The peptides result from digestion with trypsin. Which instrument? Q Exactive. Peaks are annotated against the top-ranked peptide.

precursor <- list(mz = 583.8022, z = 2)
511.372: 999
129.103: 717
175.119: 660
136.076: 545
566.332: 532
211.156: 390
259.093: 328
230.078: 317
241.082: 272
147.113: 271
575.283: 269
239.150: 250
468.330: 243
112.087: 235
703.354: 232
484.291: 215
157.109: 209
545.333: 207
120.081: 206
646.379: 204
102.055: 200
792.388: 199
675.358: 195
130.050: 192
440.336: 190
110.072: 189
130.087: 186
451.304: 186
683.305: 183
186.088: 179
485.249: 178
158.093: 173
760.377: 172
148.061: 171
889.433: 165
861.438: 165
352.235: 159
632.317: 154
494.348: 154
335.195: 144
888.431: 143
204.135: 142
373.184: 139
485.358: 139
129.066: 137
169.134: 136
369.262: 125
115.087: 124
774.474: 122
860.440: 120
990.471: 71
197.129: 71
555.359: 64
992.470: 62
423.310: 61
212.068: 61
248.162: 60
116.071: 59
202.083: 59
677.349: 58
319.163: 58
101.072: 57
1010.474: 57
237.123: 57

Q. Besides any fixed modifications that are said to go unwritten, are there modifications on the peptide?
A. No, none.

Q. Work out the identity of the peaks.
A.
y1: 147.11
y2: 248.16
y3: 335.20
y5: 545.33
y6: 646.38
y7: 774.47
b2: 230.08
y1-H2O: 129.10
y1-NH3: 130.09
b2-H2O: 212.07
a2: 202.08
imm(Y): 136.08

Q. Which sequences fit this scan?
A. DNYKTPISTK, probable

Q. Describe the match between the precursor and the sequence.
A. The m/z calculates to 583.8062, so the error is -6.9 ppm.